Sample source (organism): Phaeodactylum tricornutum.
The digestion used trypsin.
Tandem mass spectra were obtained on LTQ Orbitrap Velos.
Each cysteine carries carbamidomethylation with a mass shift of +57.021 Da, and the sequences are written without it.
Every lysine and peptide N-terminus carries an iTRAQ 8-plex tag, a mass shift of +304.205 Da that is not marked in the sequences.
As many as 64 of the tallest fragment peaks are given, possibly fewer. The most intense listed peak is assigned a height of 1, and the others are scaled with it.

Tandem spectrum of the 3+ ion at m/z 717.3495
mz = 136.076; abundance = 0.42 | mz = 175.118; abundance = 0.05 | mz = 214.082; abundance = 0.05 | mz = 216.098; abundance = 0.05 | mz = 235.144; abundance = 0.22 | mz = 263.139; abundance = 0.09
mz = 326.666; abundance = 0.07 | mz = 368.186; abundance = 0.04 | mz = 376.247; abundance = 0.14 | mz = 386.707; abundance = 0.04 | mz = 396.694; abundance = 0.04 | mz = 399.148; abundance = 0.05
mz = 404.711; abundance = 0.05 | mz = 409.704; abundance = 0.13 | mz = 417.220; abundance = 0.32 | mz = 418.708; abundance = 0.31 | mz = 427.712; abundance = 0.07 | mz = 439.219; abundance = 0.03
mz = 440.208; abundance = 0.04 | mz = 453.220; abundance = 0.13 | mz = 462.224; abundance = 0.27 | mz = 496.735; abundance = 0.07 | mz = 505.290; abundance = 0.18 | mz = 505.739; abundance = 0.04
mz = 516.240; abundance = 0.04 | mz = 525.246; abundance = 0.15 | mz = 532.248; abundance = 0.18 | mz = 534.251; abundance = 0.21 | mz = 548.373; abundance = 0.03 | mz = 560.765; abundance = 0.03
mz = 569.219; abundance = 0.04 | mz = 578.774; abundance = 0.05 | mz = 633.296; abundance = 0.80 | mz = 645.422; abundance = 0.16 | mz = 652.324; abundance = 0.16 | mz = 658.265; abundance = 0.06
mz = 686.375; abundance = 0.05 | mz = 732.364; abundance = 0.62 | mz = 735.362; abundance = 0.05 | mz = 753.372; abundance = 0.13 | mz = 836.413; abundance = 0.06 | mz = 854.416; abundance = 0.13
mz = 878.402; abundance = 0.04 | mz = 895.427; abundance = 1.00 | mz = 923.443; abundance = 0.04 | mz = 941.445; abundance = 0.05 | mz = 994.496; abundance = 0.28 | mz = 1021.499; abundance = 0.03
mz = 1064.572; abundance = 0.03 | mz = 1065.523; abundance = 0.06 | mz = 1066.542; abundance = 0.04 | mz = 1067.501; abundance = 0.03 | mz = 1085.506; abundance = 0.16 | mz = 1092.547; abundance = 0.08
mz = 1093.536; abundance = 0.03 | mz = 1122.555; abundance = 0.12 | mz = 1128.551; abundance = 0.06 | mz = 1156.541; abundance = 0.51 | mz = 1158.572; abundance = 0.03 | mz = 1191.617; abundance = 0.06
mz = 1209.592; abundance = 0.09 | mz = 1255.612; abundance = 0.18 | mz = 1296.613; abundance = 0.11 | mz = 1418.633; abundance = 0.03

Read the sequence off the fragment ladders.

Since the precursor at m/z 717.3495 has charge 3+, its neutral mass is 2149.027 Da.

y fragments, read from the C-terminus, starting with one water and one proton (19.018):
y1 175.118: +156.100 = R
y 417.220: +242.102 = possibly N + Q (order not shown)
y 532.248: +115.028 = D
y 633.296: +101.048 = T
y 732.364: +99.068 = V
y 895.427: +163.063 = Y
y 994.496: +99.069 = V
y 1065.523: +71.027 = A
y 1122.555: +57.032 = G
y 1209.592: +87.037 = S
y 1296.613: +87.021 = S
From the final y ion to the whole peptide (MH+): 853.42 = residues left unassigned

b series from the N-terminal end, starting value H+ (1.007):
b1 376.247: +375.240 = A with the terminal +304.21
b2 505.290: +129.043 = E
b3 652.324: +147.034 = M(+15.99)
b4 753.372: +101.048 = T
b5 854.416: +101.044 = T
b6 941.445: +87.029 = S
b8 1085.506: +144.061 = possibly G + S (order not shown)
b9 1156.541: +71.035 = A
b10 1255.612: +99.071 = V

Result: AEM(ox)TTSSGAVYVTD<gap 242.102>R, incomplete where a mass is shown.

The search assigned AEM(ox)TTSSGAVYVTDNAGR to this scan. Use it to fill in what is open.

- NAG: calculated 242.102, observed 242.102
The peptide's calculated mass is 2149.026 Da.

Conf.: 99%
Peak identities: y1 at 175.12 | y4 at 417.22 | y5 at 532.25 | y6 at 633.30 | y7 at 732.36 | y8 at 895.43 | y9 at 994.50 | y10 at 1065.52 | y11 at 1122.56 | y12 at 1209.59 | y13 at 1296.61 | b1 at 376.25 | b2 at 505.29 | b3 at 652.32 | b4 at 753.37 | b5 at 854.42 | b6 at 941.45 | b8 at 1085.51 | b9 at 1156.54 | b10 at 1255.61 | y8-NH3 at 878.40 | y8-H2O++ at 439.22 | b4-H2O at 735.36 | b5-H2O at 836.41 | b6-H2O at 923.44 | b8-H2O at 1067.50 | b9-CH4SO at 1092.55 | b10-CH4SO at 1191.62 | a9 at 1128.55 | int(SGA) at 216.10 | int(VY-CO) at 235.14 | int(VY) at 263.14 | Y immonium at 136.08